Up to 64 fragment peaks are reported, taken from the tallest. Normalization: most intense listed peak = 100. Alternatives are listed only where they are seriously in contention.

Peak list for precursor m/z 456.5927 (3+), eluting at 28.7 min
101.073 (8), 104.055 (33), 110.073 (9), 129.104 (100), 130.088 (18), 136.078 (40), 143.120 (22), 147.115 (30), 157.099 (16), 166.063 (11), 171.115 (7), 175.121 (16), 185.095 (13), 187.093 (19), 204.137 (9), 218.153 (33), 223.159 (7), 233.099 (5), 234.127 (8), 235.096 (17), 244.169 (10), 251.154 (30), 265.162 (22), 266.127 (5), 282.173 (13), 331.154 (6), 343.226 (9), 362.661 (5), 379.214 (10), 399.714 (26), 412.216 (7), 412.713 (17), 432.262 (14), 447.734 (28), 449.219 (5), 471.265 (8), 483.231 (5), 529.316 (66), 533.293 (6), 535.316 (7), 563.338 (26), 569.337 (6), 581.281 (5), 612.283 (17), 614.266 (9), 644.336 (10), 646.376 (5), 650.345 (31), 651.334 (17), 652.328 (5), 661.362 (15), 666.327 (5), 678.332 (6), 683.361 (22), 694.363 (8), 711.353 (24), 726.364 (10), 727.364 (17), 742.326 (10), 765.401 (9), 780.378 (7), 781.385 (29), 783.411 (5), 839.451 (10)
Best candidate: REYYVKPSVAR, probability 99%
Mods: none
Elemental formula: C62H98N18O17
Monoisotopic mass: 1366.7357 Da
Explained intensity: 23%
Backbone bonds with an ion: 6 of 10
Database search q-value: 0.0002
Precursor neutral mass: 1366.756 Da
Residues whose order the peaks leave open: R1-Y3, S8-A10
Peak assignments: y1 = 175.121; y4 = 432.262; y5 = 529.316; y5^2 = 265.162; b3 = 449.219; b4 = 612.283; b5 = 711.353; b6 = 839.451; y9-17^2 = 533.293; a5 = 683.361; immonium Y = 136.078

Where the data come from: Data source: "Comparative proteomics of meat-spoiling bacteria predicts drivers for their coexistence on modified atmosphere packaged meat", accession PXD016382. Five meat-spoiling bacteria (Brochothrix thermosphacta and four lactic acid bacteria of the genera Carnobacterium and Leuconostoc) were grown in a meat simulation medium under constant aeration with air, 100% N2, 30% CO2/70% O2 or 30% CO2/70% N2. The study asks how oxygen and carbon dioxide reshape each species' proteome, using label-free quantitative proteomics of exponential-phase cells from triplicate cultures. Recorded for this sample: material: bacterial cells; medium: meat simulation medium; time: exponential growth phase. Proteolytic enzyme: trypsin. Instrument and fragmentation method: Q Exactive HF-X, HCD.